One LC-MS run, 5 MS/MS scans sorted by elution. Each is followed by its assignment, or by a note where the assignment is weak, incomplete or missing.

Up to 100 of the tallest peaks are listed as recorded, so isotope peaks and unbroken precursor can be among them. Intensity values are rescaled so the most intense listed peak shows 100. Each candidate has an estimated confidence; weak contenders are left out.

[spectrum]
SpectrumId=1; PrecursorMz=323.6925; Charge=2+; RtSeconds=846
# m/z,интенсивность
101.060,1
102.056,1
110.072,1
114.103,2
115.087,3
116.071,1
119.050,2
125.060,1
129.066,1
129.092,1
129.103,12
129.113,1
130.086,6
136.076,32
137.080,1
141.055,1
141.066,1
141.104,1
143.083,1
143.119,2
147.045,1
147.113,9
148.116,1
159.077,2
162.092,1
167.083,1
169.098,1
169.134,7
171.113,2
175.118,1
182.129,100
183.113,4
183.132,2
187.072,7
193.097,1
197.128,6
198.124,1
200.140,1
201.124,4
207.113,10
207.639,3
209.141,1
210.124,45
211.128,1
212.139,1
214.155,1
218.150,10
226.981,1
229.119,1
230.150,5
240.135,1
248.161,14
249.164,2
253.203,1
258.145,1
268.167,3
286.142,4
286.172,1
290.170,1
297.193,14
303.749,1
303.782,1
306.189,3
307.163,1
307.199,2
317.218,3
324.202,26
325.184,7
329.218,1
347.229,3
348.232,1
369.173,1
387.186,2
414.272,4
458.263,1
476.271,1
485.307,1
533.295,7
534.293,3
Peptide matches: not identified
Neutral mass: 645.370 Da

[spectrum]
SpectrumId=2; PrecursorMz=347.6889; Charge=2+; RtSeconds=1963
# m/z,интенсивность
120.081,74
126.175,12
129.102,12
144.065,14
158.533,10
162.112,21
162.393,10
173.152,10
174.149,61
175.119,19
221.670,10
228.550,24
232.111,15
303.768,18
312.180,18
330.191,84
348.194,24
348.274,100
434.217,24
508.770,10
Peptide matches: no peptide assigned
Neutral mass: 693.363 Da

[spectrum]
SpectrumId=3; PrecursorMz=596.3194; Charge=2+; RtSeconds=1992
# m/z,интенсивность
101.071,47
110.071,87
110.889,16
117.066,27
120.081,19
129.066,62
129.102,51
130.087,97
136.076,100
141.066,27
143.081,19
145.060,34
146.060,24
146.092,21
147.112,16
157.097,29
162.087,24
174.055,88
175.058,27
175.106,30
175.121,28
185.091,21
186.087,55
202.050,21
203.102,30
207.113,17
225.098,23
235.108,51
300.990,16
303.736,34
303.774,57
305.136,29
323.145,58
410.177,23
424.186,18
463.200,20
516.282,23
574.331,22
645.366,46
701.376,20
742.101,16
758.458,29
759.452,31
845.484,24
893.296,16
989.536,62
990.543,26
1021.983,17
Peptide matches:
#1 TTGSSLAQSALR, highly likely, 95%
PTMs: none | Bond coverage: 6 of 11 | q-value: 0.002 | Neutral mass: 1190.624 Da | Order taken from the database: G3-S4, Q8-L11
Labelled peaks:
ion	m/z
immonium Q	101.071
a2+	175.106
y1+	175.121
b2-H2O+	185.091
b2+	203.102
y5+	574.331
y6+	645.366
y7+	758.458
y8+	845.484
y10+	989.536
y10+ isotope	990.543

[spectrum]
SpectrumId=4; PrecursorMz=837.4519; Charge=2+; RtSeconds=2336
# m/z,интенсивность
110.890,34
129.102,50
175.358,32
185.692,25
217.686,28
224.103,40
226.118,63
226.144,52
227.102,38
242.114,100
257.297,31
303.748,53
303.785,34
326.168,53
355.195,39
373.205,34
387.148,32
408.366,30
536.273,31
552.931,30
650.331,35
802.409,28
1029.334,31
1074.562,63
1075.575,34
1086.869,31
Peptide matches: no peptide assigned
Neutral mass: 1672.889 Da

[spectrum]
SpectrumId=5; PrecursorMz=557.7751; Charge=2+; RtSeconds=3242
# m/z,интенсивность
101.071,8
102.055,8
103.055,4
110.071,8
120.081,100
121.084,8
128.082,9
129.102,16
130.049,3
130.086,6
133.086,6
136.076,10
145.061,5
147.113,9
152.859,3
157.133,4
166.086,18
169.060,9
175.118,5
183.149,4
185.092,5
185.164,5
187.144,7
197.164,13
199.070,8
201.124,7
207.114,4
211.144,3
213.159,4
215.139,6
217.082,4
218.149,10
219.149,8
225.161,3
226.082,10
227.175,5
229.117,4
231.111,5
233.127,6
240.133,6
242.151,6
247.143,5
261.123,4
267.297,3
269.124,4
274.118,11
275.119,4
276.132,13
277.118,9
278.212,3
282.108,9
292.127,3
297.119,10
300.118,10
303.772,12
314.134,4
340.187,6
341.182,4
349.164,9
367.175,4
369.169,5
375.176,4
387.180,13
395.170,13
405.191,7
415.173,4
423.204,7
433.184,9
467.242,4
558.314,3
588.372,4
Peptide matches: no confident match
Neutral mass: 1113.536 Da

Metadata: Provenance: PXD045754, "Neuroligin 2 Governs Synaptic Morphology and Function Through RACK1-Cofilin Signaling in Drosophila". The biological source of the sample is Drosophila melanogaster. Recorded for this sample: extract: affinity pull-down. Digestion: trypsin. Which instrument and fragmentation? Q Exactive and HCD.